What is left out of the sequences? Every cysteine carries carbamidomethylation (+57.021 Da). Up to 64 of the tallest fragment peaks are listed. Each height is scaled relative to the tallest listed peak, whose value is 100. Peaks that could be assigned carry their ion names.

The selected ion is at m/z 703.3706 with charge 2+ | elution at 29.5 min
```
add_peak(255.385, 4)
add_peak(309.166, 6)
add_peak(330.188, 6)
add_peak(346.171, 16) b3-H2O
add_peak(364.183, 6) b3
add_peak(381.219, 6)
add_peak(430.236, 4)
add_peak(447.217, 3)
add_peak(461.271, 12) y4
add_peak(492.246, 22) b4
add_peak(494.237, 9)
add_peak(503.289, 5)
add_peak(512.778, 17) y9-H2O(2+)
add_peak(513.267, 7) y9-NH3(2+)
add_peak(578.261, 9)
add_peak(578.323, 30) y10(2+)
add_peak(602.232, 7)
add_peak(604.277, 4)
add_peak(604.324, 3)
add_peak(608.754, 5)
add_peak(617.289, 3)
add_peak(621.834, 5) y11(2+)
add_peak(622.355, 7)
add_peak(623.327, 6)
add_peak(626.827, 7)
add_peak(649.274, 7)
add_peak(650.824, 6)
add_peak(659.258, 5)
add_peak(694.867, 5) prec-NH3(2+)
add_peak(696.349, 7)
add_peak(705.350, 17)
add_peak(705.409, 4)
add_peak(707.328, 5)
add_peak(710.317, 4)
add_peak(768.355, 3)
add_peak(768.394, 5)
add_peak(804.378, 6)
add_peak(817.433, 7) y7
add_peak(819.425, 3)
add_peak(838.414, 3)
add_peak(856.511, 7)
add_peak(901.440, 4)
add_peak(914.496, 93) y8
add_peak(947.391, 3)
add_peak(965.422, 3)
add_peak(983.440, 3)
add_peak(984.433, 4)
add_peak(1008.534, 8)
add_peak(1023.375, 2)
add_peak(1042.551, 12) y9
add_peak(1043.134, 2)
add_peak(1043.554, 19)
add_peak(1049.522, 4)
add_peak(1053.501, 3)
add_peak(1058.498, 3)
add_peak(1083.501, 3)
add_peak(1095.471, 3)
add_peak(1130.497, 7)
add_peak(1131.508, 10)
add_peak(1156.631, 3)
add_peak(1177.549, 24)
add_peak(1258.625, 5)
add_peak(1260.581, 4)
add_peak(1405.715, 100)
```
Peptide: YSIQPNLEEGKK 99%
Modified residues: none
Chemical formula: C62H100N16O21
Explained intensity: 37%
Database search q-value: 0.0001
Measured neutral mass: 1404.727 Da
Residues the ladder does not order: N6-E8, E9-K12

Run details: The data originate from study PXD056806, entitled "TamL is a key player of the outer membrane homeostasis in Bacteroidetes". Biological source: Flavobacterium johnsoniae. Sample details: medium: CYE medium. Digestion of the proteins employed trypsin. The experiment used timsTOF Pro as its mass spectrometer.